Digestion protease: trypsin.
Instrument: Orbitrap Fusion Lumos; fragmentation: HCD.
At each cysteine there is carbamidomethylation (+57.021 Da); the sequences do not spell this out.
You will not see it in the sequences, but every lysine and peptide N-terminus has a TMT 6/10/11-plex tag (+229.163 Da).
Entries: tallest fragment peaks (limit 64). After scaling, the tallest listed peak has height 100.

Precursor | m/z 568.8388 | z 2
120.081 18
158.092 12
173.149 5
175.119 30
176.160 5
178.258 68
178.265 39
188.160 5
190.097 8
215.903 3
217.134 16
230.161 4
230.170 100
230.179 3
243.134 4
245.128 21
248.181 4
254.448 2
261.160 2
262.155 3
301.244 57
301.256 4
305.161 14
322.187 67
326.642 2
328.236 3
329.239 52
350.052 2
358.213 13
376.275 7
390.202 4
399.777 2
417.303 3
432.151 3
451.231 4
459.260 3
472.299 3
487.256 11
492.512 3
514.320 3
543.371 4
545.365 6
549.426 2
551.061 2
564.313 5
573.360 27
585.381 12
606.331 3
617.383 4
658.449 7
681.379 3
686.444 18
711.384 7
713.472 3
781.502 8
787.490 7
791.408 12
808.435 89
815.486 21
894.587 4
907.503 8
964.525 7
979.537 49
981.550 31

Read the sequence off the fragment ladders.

A precursor at m/z 568.8388 with charge 2+ means a neutral mass of 1135.663 Da.

Beginning at water plus a proton (19.018), read the y ions from the C-terminus:
y1 175.119: +156.101 = R
y2 322.187: +147.068 = F
y3 451.231: +129.044 = E
y4 564.313: +113.082 = L/I
y5 711.384: +147.071 = F
y6 808.435: +97.051 = P
Beyond the last y ion, up to the whole peptide (MH+): 328.24 = V with the terminal +229.16

b ions in order from the N-terminus, measured from a proton (1.007):
b1 329.239: +328.232 = V with the terminal +229.16
b3 573.360: +244.121 = maybe F + P, or L/I + M; order not shown
b4 686.444: +113.084 = L/I
b5 815.486: +129.042 = E
From the last b ion up to MH+ less water: 303.17 = maybe F + R; order not shown

The peptide assignment is VPFLEFR, for which the calculated mass is 1135.659 Da. Caveat: nothing in these steps tells L from I.

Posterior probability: 0.99
What each peak is: 175.119 y1 | 322.187 y2 | 451.231 y3 | 564.313 y4 | 711.384 y5 | 808.435 y6 | 329.239 b1 | 573.360 b3 | 686.444 b4 | 815.486 b5 | 158.092 y1-NH3 | 305.161 y2-NH3 | 791.408 y6-NH3 | 301.244 a1 | 545.365 a3 | 658.449 a4 | 787.490 a5 | 217.134 int. PF-CO | 243.134 int. LE | 245.128 int. PF | 261.160 int. FL | 358.213 int. PFL | 390.202 int. FLE | 487.256 int. PFLE | 120.081 immonium F | 230.170 intact tag